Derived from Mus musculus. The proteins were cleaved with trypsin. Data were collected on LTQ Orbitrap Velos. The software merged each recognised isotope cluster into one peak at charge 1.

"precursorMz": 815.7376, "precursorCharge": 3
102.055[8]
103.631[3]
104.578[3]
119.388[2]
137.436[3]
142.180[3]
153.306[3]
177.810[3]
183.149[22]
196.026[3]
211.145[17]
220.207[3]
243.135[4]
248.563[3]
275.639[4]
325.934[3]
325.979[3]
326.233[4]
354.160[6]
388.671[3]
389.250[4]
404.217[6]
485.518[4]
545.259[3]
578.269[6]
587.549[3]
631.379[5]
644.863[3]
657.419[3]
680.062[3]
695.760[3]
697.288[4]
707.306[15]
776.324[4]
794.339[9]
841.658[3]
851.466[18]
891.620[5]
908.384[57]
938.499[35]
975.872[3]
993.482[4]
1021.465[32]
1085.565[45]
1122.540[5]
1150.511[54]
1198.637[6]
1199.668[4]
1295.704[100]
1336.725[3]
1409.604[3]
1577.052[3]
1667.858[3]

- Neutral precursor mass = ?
  It comes to 2444.191 Da, via (m/z − 1.00728) × 3.

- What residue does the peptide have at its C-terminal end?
  R = arginine.

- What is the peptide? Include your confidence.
  (+229.16)-C(+71.04)C(+71.04)ESNLEPLFSGYIETLR (confidence 0.99)

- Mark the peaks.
  y(3) 389.250, y(5) 631.379, y(7) 851.466, y(8) 938.499, y(9) 1085.565, y(11) 1295.704, b(1) 404.217, b(2) 578.269, b(3) 707.306, b(4) 794.339, b(5) 908.384, b(6) 1021.465, b(7) 1150.511, b(4)-H2O 776.324, PL-CO internal 183.149, PL internal 211.145, LE internal 243.135, imm. E 102.055